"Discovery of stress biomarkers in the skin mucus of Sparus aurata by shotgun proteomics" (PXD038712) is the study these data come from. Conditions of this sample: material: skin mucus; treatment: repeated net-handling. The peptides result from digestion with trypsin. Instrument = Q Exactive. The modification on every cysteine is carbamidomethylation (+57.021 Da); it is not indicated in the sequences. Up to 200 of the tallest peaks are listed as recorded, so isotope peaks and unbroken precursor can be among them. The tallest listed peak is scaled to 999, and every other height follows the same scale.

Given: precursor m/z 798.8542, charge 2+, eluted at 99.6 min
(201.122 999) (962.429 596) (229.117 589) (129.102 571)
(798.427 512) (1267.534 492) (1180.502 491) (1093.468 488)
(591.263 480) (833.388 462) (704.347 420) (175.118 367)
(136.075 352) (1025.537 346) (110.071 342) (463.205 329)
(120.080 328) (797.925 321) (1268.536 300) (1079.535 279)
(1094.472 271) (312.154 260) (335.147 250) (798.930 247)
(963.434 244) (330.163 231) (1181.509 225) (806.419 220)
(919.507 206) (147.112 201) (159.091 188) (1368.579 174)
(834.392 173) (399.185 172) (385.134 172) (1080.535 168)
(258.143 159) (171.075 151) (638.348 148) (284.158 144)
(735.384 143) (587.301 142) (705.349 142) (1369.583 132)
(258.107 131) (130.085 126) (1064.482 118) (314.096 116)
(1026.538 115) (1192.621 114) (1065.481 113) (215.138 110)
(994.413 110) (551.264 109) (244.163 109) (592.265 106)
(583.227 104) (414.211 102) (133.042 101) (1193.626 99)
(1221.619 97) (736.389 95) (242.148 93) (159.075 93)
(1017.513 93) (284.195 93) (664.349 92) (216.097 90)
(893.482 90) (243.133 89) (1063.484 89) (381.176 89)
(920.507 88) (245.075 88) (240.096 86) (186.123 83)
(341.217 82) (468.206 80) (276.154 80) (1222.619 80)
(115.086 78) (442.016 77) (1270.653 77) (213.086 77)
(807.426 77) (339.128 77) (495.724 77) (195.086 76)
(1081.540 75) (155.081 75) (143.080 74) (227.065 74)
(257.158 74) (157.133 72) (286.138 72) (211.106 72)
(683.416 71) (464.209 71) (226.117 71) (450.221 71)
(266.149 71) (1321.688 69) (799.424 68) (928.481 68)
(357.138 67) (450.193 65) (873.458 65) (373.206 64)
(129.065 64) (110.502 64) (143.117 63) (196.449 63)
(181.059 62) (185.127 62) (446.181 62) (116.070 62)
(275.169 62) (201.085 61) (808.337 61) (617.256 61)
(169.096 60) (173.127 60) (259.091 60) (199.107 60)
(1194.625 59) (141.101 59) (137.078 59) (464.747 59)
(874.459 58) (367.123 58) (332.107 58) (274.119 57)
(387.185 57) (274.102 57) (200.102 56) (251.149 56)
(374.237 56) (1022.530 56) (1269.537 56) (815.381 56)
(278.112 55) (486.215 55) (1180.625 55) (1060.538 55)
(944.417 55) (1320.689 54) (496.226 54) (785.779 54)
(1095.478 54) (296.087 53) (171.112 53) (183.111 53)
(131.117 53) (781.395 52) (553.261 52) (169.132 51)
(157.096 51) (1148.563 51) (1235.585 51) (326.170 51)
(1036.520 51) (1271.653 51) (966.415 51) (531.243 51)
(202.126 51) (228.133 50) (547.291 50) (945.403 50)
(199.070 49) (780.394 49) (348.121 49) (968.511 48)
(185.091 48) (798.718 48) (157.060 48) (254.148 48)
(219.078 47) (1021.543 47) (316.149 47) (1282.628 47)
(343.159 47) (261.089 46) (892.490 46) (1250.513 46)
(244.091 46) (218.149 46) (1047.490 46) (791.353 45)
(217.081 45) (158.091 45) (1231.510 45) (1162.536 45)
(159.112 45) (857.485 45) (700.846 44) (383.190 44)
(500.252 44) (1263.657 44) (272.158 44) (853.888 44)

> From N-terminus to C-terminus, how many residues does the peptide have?
Peptide length = 13 residues.

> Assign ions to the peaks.
133.042,immonium C(cam)
158.091,y1-NH3
175.118,y1
201.122,a2
202.126,a2 isotope
211.106,b2-H2O
215.138,int(LT)
219.078,int(SM)
229.117,b2
242.148,int(LQ)
243.133,int(EL)
259.091,int(EE)
261.089,int(ME)
312.154,b3-H2O
330.163,b3
335.147,y2
348.121,int(SME)
399.185,b4-H2O
446.181,y3-NH3
463.205,y3
464.209,y3 isotope
486.215,b5-H2O
591.263,y4
592.265,y4 isotope
617.256,b6-H2O
704.347,y5
705.349,y5 isotope
815.381,y6-H2O
833.388,y6
834.392,y6 isotope
944.417,y7-H2O
945.403,y7-NH3
962.429,y7
963.434,y7 isotope
1093.468,y8
1094.472,y8 isotope
1095.478,y8 2nd isotope
1180.502,y9
1181.509,y9 isotope
1250.513,y10-NH3
1267.534,y10
1268.536,y10 isotope
1269.537,y10 2nd isotope
1368.579,y11
1369.583,y11 isotope

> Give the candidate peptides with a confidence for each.
- DLTSSMEELQQCR, 0.99